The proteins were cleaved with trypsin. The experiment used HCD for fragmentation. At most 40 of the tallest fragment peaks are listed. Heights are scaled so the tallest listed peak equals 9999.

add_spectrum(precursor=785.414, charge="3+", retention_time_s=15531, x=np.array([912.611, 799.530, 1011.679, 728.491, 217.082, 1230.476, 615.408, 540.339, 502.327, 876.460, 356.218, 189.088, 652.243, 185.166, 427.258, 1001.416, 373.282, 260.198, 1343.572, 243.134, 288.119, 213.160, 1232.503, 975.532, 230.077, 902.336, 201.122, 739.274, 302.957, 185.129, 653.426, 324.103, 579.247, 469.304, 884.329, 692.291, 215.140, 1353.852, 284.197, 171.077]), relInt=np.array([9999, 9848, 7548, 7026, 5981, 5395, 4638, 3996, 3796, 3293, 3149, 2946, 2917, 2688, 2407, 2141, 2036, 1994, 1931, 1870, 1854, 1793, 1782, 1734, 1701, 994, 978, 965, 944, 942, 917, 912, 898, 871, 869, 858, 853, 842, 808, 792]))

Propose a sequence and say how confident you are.
  SEASGFC[Carbamidomethyl]YVNDIVLAILELLK | almost certain

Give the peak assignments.
260.20 → y2
373.28 → y3
502.33 → y4
615.41 → y5
728.49 → y6
799.53 → y7
912.61 → y8
1011.68 → y9
1353.85 → y12
217.08 → b2
288.12 → b3
579.25 → b6
739.27 → b7
902.34 → b8
1001.42 → b9
1230.48 → b11
1343.57 → b12
884.33 → b8-H2O
189.09 → a2
185.13 → internal LA
185.17 → internal IV-CO
213.16 → internal IV
215.14 → internal LE-CO
230.08 → internal ND
243.13 → internal LE
284.20 → internal VLA
324.10 → internal C[Carbamidomethyl]Y
356.22 → internal ILE
427.26 → internal AILE
469.30 → internal ILEL

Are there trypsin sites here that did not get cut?
Zero missed sites.